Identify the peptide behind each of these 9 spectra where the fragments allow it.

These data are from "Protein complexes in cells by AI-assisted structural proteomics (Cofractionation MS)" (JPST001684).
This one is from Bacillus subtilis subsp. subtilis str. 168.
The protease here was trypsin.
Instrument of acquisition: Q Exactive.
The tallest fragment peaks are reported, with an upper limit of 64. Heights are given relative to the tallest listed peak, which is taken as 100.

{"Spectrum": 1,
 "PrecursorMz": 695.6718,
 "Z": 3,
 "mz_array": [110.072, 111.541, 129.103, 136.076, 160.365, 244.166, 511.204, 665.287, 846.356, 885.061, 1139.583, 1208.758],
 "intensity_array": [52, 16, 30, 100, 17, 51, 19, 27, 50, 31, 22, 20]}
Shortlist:
1. HGMANATYVTGTAEHWLPK with an M+1 precursor (60%)
2. other (40%)
Observed mass: 2083.994 Da (M+1 peak)
Fragment assignments:
imm(H): 110.072
y1-H2O: 129.103
imm(Y): 136.076
y2: 244.166
b5: 511.204
b7-H2O: 665.287
b8: 846.356
y10: 1139.583

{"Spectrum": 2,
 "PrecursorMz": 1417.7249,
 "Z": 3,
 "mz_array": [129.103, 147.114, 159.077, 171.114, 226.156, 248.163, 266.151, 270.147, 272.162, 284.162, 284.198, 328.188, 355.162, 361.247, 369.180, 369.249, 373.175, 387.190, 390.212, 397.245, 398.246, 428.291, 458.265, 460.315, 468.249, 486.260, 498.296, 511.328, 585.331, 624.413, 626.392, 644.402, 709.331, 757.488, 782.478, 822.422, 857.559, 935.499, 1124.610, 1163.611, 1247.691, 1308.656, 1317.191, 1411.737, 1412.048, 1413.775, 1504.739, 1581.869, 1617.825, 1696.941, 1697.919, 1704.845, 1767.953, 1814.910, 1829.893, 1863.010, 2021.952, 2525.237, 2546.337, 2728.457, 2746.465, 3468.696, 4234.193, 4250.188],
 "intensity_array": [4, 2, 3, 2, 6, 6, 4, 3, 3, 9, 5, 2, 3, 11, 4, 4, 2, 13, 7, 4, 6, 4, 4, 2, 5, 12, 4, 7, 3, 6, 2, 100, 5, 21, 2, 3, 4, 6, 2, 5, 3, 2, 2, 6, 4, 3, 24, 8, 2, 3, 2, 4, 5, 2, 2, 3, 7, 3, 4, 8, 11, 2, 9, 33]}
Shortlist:
1. KPTAILSATDEMALGIIHAAQDQGLSIPEDLDIIGFDNTR with an M+1 precursor (90%)
Elemental formula: C185H301N49O63S
Monoisotopic mass: 4249.1577 Da
Share of listed intensity explained: 39%
Cleavages seen: 16 of 39
Observed mass: 4250.153 Da (M+1 peak)
Fragment assignments:
b2: 226.156
PTA internal: 270.147
LSA internal: 272.162
LGI internal: 284.198
y6^2+: 355.162
y3: 390.212
b4: 398.246
y8^2+: 468.249
b5: 511.328
b6: 624.413
y6: 709.331
b8: 782.478
y7: 822.422
y8: 935.499
b22^2+: 1124.610
y10: 1163.611
b26-NH3^2+: 1308.656
b26^2+: 1317.191
precursor-NH3^3+: 1411.737
y13: 1504.739
y14: 1617.825
y15: 1704.845
b18: 1863.010
y23: 2525.237
b25: 2546.337
b27-H2O: 2728.457
b27: 2746.465
y32: 3468.696
precursor: 4250.188

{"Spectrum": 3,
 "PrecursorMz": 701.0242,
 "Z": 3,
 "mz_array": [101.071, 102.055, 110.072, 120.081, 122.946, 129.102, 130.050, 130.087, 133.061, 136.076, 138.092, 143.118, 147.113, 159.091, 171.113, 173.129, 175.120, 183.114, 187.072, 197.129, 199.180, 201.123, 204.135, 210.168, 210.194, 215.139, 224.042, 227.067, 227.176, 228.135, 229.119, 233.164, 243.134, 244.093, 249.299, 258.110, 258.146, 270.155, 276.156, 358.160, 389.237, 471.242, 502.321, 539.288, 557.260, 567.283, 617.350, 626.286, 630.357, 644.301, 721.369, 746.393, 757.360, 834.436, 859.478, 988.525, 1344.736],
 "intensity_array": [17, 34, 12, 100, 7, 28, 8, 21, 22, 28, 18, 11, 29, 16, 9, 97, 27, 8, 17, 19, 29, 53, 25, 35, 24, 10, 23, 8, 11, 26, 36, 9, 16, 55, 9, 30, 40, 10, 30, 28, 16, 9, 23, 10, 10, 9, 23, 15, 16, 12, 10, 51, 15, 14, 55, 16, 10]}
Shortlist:
1. SLGEQELLDQEIEDLIEK (99%)
Elemental formula: C90H149N21O36
Monoisotopic mass: 2100.0474 Da
Share of listed intensity explained: 44%
Cleavages seen: 10 of 17
Observed mass: 2100.051 Da
Fragment assignments:
imm(Q): 101.071
imm(E): 102.055
y1-H2O: 129.102
y1-NH3: 130.087
y1: 147.113
a2: 173.129
b2-H2O: 183.114
b2: 201.123
b3: 258.146
y2: 276.156
IED internal: 358.160
y3: 389.237
ELLD internal: 471.242
y4: 502.321
y5: 617.350
b6-H2O: 626.286
y6: 746.393
y7: 859.478
y8: 988.525

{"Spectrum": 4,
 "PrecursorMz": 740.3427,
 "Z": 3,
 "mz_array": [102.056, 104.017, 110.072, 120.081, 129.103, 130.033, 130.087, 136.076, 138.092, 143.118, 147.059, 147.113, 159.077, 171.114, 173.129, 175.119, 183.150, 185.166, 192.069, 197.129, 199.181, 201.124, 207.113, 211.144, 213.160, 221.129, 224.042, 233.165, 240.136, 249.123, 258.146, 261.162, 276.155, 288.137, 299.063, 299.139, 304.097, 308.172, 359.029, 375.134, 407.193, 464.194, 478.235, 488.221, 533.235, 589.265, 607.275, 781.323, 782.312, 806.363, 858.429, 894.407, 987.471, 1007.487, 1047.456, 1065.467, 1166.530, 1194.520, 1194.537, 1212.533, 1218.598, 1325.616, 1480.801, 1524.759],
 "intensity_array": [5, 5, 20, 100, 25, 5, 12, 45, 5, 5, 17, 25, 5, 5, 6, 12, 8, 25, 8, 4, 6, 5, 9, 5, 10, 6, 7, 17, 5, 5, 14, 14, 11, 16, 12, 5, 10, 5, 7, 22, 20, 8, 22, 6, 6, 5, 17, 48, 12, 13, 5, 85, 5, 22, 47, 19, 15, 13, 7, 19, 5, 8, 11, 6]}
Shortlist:
1. YYHNN[+0.9840]LTGTFILC[+71.0371]EAMEK (45%)
2. YYHN[+0.9840]NLTGTFILC[+71.0371]EAMEK (40%)
3. other (15%)
Observed mass: 2218.006 Da
Fragment assignments (best match):
imm(E): 102.056
imm(H): 110.072
imm(F): 120.081
y1-H2O: 129.103
y1-NH3: 130.087
imm(Y): 136.076
y1: 147.113
TG internal: 159.077
TF-CO internal: 221.129
FI-CO internal: 233.165
TF internal: 249.123
y2-H2O: 258.146
FI internal: 261.162
y2: 276.155
LC[+71.0371] internal: 288.137
a2: 299.139
C[+71.0371]E internal: 304.097
C[+71.0371]EA internal: 375.134
y3: 407.193
b3: 464.194
y4: 478.235
LC[+71.0371]EA internal: 488.221
b9^2+: 533.235
y5-H2O: 589.265
y5: 607.275
y6: 781.323
y7: 894.407
y8: 1007.487
b9-H2O: 1047.456
b9: 1065.467
b10-H2O: 1194.520
b10: 1212.533
b11: 1325.616

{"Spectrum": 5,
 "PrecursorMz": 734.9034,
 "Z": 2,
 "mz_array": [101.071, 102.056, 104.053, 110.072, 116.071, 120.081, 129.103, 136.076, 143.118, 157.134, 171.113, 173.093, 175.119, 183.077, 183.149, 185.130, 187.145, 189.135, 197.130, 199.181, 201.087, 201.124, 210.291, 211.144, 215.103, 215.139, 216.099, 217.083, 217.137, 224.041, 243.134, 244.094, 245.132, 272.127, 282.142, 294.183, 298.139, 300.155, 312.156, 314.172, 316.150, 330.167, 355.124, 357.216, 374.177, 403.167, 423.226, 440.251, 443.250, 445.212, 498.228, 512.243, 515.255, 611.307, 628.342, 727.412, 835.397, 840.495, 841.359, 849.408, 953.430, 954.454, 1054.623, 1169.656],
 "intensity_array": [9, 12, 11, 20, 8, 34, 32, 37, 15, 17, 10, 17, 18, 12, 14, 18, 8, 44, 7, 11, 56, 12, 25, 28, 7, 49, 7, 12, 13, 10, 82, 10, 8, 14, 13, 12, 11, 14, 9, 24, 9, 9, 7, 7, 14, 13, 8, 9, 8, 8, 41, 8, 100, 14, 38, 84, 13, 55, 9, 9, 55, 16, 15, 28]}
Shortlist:
1. EAVDTLIVIPND[+14.0157]R (70%)
2. EAVDTLIVIPNDR[+14.0157] (15%)
Observed mass: 1467.792 Da
Fragment assignments (best match):
a1: 102.056
a2: 173.093
y1: 175.119
b2-H2O: 183.077
b2: 201.087
b3-H2O: 282.142
VDT-H2O internal: 298.139
b3: 300.155
DTL-H2O internal: 312.156
VDT internal: 316.150
DTL internal: 330.167
DTLI internal: 443.250
b5-H2O: 498.228
y4: 515.255
b6-H2O: 611.307
y5: 628.342
y6: 727.412
y7: 840.495
y9: 1054.623
y10: 1169.656

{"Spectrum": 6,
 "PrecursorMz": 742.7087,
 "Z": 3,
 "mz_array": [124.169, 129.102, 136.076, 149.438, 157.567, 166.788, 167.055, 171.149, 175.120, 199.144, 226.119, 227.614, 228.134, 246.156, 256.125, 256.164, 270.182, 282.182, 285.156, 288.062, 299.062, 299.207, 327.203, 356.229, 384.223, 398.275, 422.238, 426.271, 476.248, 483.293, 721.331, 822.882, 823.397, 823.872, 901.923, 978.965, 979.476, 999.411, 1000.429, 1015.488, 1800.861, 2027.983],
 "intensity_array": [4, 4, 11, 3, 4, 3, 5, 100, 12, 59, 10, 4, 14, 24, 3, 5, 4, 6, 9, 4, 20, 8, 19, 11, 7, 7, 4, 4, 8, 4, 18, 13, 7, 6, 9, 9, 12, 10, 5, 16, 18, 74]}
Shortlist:
1. VVAGVGVPQITAIYDC[+71.0371]ATEAR + a sodium ion in place of a proton (+21.982 Da) (site open) (40%)
2. other (60%)
Observed mass: 2225.104 Da
Fragment assignments:
imm(Y): 136.076
a2: 171.149
y1: 175.120
b2: 199.144
PQ internal: 226.119
VAG internal: 228.134
y2: 246.156
VGV internal: 256.164
b3: 270.182
AGVG internal: 285.156
a4: 299.207
b4: 327.203
a5: 398.275
b5: 426.271
y4: 476.248
b6: 483.293
y6: 721.331
y14^2+: 822.882
y16: 1800.861
y19: 2027.983

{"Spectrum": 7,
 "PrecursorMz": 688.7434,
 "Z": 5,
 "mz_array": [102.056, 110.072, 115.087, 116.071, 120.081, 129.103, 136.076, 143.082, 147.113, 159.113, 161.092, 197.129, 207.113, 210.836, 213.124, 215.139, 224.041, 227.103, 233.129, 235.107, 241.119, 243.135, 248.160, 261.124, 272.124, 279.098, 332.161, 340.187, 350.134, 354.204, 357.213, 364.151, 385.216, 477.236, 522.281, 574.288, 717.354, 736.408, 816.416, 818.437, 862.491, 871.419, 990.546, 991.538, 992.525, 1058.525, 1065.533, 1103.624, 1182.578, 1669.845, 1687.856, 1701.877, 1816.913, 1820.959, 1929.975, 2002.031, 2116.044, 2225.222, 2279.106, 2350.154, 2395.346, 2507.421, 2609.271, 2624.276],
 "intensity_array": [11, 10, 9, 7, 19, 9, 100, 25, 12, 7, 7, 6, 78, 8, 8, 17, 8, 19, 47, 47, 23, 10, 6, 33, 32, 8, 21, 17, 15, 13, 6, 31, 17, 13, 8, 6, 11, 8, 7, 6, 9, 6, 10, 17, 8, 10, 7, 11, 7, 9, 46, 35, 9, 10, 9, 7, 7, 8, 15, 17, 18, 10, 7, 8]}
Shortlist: unknown
Observed mass: 3438.681 Da

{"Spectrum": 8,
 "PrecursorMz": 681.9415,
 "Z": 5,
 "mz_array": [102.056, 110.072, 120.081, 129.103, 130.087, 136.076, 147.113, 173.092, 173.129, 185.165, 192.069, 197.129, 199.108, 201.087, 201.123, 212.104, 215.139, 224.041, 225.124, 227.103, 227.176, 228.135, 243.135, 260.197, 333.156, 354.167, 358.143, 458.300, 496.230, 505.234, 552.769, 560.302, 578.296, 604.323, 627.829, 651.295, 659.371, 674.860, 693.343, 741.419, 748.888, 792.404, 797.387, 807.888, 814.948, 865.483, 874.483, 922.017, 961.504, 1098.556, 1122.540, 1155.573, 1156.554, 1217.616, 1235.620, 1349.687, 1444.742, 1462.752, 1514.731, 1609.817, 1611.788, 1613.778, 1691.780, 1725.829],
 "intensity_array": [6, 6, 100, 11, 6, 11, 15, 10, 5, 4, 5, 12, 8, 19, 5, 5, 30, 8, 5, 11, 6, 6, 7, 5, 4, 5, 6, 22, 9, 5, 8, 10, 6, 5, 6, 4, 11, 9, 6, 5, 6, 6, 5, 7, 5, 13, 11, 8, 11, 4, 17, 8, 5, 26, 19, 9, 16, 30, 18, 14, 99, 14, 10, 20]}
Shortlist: not identified
Observed mass: 3404.671 Da

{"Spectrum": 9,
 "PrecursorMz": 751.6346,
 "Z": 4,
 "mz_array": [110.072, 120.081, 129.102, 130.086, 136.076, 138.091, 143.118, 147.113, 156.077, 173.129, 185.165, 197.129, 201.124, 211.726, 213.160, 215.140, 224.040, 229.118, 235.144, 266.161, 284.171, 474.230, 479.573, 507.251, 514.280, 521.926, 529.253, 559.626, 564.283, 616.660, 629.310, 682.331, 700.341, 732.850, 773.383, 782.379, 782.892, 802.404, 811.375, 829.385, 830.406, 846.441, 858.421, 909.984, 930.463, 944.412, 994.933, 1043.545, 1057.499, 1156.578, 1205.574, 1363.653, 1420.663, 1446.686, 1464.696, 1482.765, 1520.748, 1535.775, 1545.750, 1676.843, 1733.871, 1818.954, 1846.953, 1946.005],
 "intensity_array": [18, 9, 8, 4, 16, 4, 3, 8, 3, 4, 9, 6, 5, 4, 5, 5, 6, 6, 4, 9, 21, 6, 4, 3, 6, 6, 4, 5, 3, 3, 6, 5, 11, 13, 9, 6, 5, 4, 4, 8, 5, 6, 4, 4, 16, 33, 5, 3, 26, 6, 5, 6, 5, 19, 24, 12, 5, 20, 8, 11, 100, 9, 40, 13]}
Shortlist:
1. ERNIVAYHEGGHTVIGLVLDEADMVHK with an M+1 precursor (99%)
Elemental formula: C131H208N38O41S
Monoisotopic mass: 3001.5080 Da
Share of listed intensity explained: 78%
Cleavages seen: 15 of 26
Observed mass: 3002.509 Da (M+1 peak)
Fragment assignments:
imm(H): 110.072
y1-H2O: 129.102
y1-NH3: 130.086
imm(Y): 136.076
y1: 147.113
TV-CO internal: 173.129
IV-CO internal: 185.165
TV internal: 201.124
IV internal: 213.160
LD internal: 229.118
y2-H2O: 266.161
y2: 284.171
y4: 514.280
b14^3+: 521.926
y9^2+: 529.253
b15^3+: 559.626
y5: 629.310
b12^2+: 682.331
y6: 700.341
b13^2+: 732.850
b14-H2O^2+: 773.383
b14^2+: 782.379
y7-H2O: 811.375
y7: 829.385
b23^3+: 830.406
b7: 846.441
b16-H2O^2+: 858.421
y8: 944.412
y9: 1057.499
y10: 1156.578
b12: 1363.653
b13-H2O: 1446.686
b13: 1464.696
b14-H2O: 1545.750
b15: 1676.843
b16: 1733.871
a17: 1818.954
b17: 1846.953
b18: 1946.005